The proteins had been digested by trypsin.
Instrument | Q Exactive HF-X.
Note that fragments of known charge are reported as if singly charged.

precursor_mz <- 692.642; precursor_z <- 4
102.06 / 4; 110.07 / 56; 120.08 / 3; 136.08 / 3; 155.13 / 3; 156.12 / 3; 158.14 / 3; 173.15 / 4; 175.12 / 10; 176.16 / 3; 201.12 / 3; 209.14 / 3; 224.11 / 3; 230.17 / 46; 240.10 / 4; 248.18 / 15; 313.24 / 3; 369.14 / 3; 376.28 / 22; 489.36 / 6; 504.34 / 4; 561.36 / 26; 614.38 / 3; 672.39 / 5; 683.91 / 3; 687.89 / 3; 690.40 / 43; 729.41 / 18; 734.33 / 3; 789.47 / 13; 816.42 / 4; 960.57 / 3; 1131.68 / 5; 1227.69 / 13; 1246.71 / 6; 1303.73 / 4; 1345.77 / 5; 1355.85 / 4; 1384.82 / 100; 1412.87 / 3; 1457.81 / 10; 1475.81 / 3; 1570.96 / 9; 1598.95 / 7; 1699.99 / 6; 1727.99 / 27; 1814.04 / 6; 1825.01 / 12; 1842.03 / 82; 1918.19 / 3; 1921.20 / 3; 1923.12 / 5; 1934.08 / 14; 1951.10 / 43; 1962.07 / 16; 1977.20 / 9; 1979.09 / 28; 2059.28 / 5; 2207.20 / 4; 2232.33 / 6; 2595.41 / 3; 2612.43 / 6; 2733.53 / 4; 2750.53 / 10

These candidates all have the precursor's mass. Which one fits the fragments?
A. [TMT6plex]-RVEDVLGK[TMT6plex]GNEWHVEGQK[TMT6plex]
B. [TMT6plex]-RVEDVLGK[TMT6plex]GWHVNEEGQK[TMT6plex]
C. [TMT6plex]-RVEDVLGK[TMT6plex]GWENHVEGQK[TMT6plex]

Answer: C ([TMT6plex]-RVEDVLGK[TMT6plex]GWENHVEGQK[TMT6plex]).

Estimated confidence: 99%
Fragment annotation: 376.28 -> y1, 504.34 -> y2, 561.36 -> y3, 690.40 -> y4, 789.47 -> y5, 614.38 -> b3, 729.41 -> b4, 1355.85 -> b8, 1412.87 -> b9, 1598.95 -> b10, 1727.99 -> b11, 1842.03 -> b12, 1979.09 -> b13, 2207.20 -> b15, 672.39 -> y4-H2O, 1825.01 -> b12-NH3, 1962.07 -> b13-NH3, 1570.96 -> a10, 1699.99 -> a11, 1814.04 -> a12, 1951.10 -> a13, 102.06 -> Imm-E, 110.07 -> Imm-H, 230.17 -> tag ion